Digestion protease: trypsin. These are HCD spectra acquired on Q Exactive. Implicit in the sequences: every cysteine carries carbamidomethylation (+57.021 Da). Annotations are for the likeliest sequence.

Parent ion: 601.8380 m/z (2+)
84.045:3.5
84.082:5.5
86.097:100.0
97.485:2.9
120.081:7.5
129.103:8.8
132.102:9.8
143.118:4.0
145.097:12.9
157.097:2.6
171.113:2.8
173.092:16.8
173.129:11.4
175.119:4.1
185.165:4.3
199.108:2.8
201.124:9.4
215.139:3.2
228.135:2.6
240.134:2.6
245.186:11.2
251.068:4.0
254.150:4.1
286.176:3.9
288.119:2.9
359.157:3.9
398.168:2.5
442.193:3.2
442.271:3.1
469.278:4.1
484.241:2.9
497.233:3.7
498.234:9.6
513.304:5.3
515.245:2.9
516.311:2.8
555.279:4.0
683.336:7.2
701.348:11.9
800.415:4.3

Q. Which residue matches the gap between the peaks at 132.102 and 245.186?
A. The gap comes to 113.084. The residue that fits is leucine or isoleucine (L/I), residue mass 113.084.

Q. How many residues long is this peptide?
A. It contains 13 residues.

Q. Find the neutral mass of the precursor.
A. It comes to 1201.661 Da, via (m/z − 1.00728) × 2.

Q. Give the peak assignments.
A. y1 +L at 132.10, y2 +L at 245.19, b2 +TA at 173.09, b3 +I at 286.18, b8 at 701.35, b9 +V at 800.42, b5-H2O at 484.24, b6-H2O at 555.28, b8-H2O at 683.34, a2 at 145.10, int(GV-CO) at 129.10, int(VA-CO) at 143.12, int(GV) at 157.10, int(VA) at 171.11, int(SL-CO) at 173.13, int(SL) at 201.12, int(IT) at 215.14, int(AGV) at 228.14, int(TDA) at 288.12, int(TDAA) at 359.16, immonium L/I at 86.10

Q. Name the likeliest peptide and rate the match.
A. TAITDAAGVASLL
How sure: near certain

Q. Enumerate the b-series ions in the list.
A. b2, b3, b8 and b9.

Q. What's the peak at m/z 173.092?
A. m/z 173.092 = b2; the first 2 residues (TA), charge 1+.

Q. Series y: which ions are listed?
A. y1 and y2.

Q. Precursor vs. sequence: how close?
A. The calculated m/z is 601.8350, so the error is +5.0 ppm.